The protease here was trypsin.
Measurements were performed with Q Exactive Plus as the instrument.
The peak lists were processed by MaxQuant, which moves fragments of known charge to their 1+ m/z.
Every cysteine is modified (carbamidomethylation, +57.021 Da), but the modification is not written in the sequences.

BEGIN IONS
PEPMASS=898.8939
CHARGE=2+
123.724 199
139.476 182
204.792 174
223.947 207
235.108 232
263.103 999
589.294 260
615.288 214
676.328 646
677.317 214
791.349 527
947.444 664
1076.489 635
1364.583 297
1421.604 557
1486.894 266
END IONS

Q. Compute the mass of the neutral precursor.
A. Applying (m/z − 1.00728) × 2 yields 1795.773 Da.

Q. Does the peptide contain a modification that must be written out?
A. No modifications to list.

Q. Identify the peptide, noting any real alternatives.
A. DFIGCQEGVDSPSETR (near certain)

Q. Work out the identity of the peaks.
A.
589.294: y5
676.328: y6 +S
791.349: y7 +D
947.444: y9 +GV
1076.489: y10 +E
1364.583: y12 +CQ
1421.604: y13 +G
263.103: b2 +DF
235.108: a2